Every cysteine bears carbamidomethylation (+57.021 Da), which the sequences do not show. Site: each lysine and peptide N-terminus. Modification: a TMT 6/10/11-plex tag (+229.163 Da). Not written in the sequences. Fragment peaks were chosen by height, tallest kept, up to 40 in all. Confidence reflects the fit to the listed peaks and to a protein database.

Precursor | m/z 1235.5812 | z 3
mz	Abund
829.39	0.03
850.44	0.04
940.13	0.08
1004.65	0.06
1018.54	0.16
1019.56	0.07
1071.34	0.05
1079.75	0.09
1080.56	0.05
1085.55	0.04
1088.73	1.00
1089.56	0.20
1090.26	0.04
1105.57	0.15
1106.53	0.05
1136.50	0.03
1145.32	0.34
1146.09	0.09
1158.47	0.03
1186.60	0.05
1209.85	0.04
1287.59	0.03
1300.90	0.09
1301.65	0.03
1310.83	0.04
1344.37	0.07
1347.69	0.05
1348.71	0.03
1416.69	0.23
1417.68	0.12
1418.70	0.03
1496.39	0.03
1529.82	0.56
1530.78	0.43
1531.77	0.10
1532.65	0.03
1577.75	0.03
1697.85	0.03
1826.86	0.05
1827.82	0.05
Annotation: y5 (850.44) | y7 (1018.54) | y8 (1105.57) | y10 (1347.69) | y12 (1577.75) | y15++ (940.13) | y16++ (1004.65) | y18++ (1088.73) | y19++ (1145.32) | y20++ (1209.85) | y22++ (1310.83) | y25++ (1496.39) | b6 (829.39) | b8 (1085.55) | b9 (1186.60) | b10 (1287.59) | b11 (1416.69) | b12 (1529.82) | b14 (1697.85) | b15 (1826.86) | b22++ (1300.90) | b23++ (1344.37) | y18-H2O++ (1079.75) | y7 iso1 (1019.56) | y8 iso1 (1106.53) | y10 iso1 (1348.71) | b11 iso1 (1417.68) | b12 iso1 (1530.78) | b15 iso1 (1827.82)
Interpretation: QADVADQQTTELPAEN(deam)GETENQSPASEEEK
ID confidence: 85%
Competing matches: none of these, 15%
Molecular formula: C146[13C]8H244N38[15N]2O65
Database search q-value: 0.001
Protein match: Non-histone chromosomal protein HMG-14 (Hmgn1, P18608)
Taxon: Mus musculus
Observed mass: 3703.722 Da
Order not fixed by the main ion series: Q1-A5, P13-A14, N16-E18, T19-E20, N21-Q22, P24-A25, S26-K30

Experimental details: Material from Mus musculus was analysed. The peptides come from proteins digested with trypsin. The instrument was Orbitrap Fusion Lumos, and the fragmentation method was CID. MS2 resolution: low (0.5 m/z tolerance).